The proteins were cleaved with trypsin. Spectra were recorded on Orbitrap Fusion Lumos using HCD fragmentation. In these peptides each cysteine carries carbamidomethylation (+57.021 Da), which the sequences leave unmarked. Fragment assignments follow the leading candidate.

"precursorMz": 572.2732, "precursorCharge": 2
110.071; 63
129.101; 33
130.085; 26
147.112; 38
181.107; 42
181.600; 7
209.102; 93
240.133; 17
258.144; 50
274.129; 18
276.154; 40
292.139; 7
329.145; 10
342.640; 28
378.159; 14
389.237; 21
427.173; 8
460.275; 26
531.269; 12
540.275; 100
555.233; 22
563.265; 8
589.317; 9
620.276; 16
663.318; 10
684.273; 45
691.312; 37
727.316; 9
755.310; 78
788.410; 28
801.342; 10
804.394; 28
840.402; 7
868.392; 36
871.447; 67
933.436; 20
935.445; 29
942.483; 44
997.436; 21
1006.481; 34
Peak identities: {"y1": 147.11, "y2": 276.15, "y3": 389.24, "y4": 460.28, "y5": 589.32, "y7": 788.41, "y8": 935.45, "y9": 1006.48, "b2": 209.10, "b4": 427.17, "b5": 555.23, "b6": 684.27, "b6^2": 342.64, "b7": 755.31, "b7^2": 378.16, "b8": 868.39, "b9": 997.44, "y1-H2O": 129.10, "y1-NH3": 130.09, "y2-H2O": 258.14, "y8-CH4SO": 871.45, "y9-CH4SO": 942.48, "b3-CH4SO": 292.14, "b6-CH4SO": 620.28, "b7-CH4SO": 691.31, "b8-CH4SO": 804.39, "b9-CH4SO": 933.44, "a2": 181.11, "a7": 727.32, "a8": 840.40, "prec-CH4SO^2": 540.28, "prec-H2O^2": 563.27, "AQE internal": 329.15, "imm. H": 110.07}
Likeliest peptide: HAM[+15.9949]AQEALEK
Conf.: firm, 99%
PTMs: oxidation on M3 | Monoisotopic mass: 1142.5390 Da | Error: -6.3 ppm | Cleavages seen: 9 of 9 | Precursor neutral mass: 1142.532 Da